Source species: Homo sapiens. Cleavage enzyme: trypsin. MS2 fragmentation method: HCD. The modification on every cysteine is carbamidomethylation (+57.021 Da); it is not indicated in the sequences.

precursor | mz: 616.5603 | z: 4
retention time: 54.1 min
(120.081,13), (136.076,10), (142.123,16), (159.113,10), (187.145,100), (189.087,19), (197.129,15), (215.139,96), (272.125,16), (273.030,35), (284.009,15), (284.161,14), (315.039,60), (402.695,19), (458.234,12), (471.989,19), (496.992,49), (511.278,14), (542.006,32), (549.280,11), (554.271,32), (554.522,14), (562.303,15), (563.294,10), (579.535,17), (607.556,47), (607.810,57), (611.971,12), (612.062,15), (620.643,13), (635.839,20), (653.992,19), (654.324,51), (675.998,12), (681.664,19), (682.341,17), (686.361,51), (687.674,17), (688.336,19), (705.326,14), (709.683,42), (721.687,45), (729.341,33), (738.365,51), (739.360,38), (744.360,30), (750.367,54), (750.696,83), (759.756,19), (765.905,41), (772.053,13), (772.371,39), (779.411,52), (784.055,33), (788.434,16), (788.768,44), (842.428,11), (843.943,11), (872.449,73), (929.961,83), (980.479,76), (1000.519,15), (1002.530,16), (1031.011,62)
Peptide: ITSTTTDGESVTFHLFDHVTVR (confident, 99%)
Mods: none
Formula: C108H167N29O37
Calculated mass: 2462.2078 Da
Cleavages seen: 11 of 21
Protein: DIS3-like exonuclease 1 (DIS3L, Q8TF46)
Neutral mass: 2462.212 Da
Residues the ladder does not order: S3-T4, S10-V11, H14-R22
Matched peaks: 120.081 imm(F); 187.145 a2; 189.087 int. TS; 197.129 b2-H2O; 215.139 b2; 284.161 b3-H2O; 562.303 y9++; 612.062 p-H2O++++; 635.839 y10++; 653.992 y17+++; 686.361 y11++; 687.674 y18+++; 750.367 y20+++; 750.696 y20+++ iso1; 779.411 y13++; 784.055 y21+++; 843.943 y14++; 872.449 y15++; 929.961 y16++; 980.479 y17++; 1031.011 y18++